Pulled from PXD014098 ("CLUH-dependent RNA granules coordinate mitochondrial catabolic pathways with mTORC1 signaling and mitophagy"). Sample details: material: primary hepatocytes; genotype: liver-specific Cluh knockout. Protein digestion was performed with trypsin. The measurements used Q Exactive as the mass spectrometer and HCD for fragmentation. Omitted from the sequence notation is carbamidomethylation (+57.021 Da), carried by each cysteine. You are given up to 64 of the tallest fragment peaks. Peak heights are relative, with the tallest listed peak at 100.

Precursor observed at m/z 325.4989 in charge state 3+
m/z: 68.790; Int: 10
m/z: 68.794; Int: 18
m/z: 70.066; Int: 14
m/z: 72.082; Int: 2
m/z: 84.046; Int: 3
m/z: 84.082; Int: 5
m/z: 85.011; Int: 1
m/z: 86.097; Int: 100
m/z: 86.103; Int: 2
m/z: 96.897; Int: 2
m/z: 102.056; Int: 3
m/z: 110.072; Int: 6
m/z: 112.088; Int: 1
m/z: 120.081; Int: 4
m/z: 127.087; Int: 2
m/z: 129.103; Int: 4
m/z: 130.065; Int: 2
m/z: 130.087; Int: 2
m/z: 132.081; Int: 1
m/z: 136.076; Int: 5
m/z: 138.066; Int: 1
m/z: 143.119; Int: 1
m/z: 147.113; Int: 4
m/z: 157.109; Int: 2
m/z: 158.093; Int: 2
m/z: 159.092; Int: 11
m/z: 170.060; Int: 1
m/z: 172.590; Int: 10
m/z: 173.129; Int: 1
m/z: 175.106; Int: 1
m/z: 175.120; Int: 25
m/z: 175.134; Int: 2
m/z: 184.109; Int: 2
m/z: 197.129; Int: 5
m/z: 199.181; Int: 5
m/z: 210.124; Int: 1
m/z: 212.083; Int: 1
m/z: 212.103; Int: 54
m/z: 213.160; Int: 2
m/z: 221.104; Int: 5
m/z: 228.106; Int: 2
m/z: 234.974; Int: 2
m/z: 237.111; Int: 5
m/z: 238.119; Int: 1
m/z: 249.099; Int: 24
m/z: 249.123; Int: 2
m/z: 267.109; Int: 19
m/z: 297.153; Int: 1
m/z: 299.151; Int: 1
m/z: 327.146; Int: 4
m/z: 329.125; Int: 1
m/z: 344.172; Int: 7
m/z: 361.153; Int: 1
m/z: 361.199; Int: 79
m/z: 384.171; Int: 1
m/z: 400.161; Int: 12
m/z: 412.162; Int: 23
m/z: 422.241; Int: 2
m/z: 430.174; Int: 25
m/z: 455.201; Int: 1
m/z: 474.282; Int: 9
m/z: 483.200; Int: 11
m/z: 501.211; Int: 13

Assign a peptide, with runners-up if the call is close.
  EHYALWR	very high, 98%

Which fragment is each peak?
- 86.097: L/I immonium
- 361.199: y_2
- 175.120: y_1
- 430.174: b_3
- 249.099: b_2-H2O
- 412.162: b_3-H2O
- 267.109: b_2
- 501.211: b_4
- 159.092: W immonium
- 483.200: b_4-H2O
- 172.590: y_2-NH3²⁺
- 474.282: y_3
- 344.172: y_2-NH3
- 110.072: H immonium
- 136.076: Y immonium
- 102.056: a_1
- 84.046: E-H2O immonium
- 158.093: y_1-NH3
- 157.109: y_1-H2O
- 112.088: R-NH3 immonium

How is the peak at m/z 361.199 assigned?
Identity of m/z 361.199: y_2 - the last 2 residues (WR), charge 1+.

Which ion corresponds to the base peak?
The ion L/I immonium accounts for m/z 86.097: the immonium ion of leucine or isoleucine.

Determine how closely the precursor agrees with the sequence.
The calculated value is m/z 325.4996, and the resulting error is -2.2 ppm.